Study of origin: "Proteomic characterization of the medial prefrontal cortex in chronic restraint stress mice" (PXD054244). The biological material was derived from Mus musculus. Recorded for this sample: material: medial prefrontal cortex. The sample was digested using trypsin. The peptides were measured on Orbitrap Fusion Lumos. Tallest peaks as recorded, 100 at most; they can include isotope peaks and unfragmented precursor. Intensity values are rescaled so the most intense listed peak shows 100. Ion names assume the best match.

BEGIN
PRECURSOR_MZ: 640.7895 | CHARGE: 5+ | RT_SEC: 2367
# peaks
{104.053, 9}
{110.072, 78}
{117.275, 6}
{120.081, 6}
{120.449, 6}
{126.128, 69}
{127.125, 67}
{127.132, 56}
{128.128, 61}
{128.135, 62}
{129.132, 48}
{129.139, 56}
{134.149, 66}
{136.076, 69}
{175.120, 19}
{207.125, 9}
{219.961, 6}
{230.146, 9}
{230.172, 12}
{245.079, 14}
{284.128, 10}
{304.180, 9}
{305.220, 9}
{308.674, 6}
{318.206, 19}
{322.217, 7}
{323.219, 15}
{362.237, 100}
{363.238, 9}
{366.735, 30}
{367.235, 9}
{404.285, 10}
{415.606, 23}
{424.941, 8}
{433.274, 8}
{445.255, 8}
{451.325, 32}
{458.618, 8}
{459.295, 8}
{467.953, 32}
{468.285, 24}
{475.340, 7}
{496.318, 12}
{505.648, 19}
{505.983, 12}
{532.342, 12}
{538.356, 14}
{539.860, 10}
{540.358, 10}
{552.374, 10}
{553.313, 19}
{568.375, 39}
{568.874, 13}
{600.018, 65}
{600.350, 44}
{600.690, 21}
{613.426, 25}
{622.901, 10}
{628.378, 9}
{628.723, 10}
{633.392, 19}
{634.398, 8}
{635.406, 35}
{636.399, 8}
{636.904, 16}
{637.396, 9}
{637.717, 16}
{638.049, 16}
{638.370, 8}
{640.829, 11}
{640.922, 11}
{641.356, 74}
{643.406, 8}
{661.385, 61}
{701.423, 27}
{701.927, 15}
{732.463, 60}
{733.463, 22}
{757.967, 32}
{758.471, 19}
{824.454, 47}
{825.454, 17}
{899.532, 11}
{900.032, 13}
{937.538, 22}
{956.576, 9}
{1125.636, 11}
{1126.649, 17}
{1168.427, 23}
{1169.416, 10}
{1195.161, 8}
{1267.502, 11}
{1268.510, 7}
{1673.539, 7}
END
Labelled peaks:
| m/z | ion |
|---|---|
| 451.33 | y(1) |
| 538.36 | y(2) |
| 635.41 | y(3) |
| 318.21 | y(3)++ |
| 732.46 | y(4) |
| 366.74 | y(4)++ |
| 404.29 | b(1) |
| 475.34 | b(3)++ |
| 539.86 | b(4)++ |
| 568.38 | b(5)++ |
| 636.90 | b(6)++ |
| 424.94 | b(6)+++ |
| 701.42 | b(7)++ |
| 467.95 | b(7)+++ |
| 757.97 | b(8)++ |
| 505.65 | b(8)+++ |
| 899.53 | b(11)++ |
| 600.02 | b(11)+++ |
| 637.72 | b(12)+++ |
| 636.40 | y(9)-H2O++ |
| 284.13 | internal PAD |
| 445.26 | internal LPPH |
| 110.07 | imm(H) |
| 126.13 | tag reporter |
| 127.13 | tag reporter |
| 127.13 | tag reporter |
| 128.13 | tag reporter |
| 128.14 | tag reporter |
| 129.13 | tag reporter |
| 129.14 | tag reporter |
| 134.15 | tag reporter |
| 367.24 | y(4)++ isotope |
| 468.29 | b(7)+++ isotope |
| 505.98 | b(8)+++ isotope |
| 540.36 | b(4)++ isotope |
| 568.87 | b(5)++ isotope |
| 600.35 | b(11)+++ isotope |
| 600.69 | b(11)+++ 2nd isotope |
| 638.05 | b(12)+++ isotope |
| 701.93 | b(7)++ isotope |
| 733.46 | y(4) isotope |
| 758.47 | b(8)++ isotope |
| 900.03 | b(11)++ isotope |
Ranking:
1) (tmtpro)-VK(tmtpro)LEGHELPADLPPHLIPPSK(tmtpro)	very high
Formula: C130[13C]21H246N30[15N]6O38 | Theoretical neutral mass: 3198.8950 Da | Error: +5.0 ppm | Bonds covered: 13 of 20 | Species: Mus musculus | Residues whose order the peaks leave open: K2-L3, P9-D11, P13-I17